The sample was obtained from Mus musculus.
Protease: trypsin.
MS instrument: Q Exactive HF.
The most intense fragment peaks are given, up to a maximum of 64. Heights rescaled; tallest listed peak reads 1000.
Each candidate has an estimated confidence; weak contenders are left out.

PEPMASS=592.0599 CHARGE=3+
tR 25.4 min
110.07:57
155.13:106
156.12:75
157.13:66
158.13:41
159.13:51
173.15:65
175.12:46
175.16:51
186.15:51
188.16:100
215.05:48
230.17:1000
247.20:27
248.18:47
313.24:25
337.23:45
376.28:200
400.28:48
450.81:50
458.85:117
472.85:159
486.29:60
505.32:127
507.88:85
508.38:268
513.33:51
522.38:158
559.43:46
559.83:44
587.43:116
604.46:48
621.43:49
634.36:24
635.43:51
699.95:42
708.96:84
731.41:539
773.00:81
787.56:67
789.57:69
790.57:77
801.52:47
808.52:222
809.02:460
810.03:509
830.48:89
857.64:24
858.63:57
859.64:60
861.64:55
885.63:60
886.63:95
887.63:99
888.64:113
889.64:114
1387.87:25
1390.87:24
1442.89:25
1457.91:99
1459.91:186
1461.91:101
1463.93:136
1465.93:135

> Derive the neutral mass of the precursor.
Neutral mass = 3 × (m/z − 1.00728) = 1773.158 Da.

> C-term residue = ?
That is lysine (K).

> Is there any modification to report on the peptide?
Yes, report a TMT 6/10/11-plex tag on the N-terminus, a TMT 6/10/11-plex tag on K1, a TMT 6/10/11-plex tag on K2 and a TMT 6/10/11-plex tag on K7.

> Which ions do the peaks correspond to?
376.28 = y1, 505.32 = y2, 634.36 = y3, 731.41 = y4, 830.48 = y5, 587.43 = b1, 472.85 = b2(2+), 522.38 = b3(2+), 635.43 = b5(2+), 699.95 = b6(2+), 559.43 = a1, 230.17 = tag ion

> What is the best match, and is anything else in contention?
(tmt)-K(tmt)K(tmt)VPEEK(tmt) (99%)

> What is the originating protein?
Titin (Ttn, A2ASS6), residues 10292 to 10298.

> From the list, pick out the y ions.
y1, y2, y3, y4 and y5.

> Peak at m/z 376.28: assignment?
m/z 376.28 is assigned as y1, that is, the last residue (K), charge 1+.

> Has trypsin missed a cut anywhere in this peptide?
2 in total, after K1 and K2.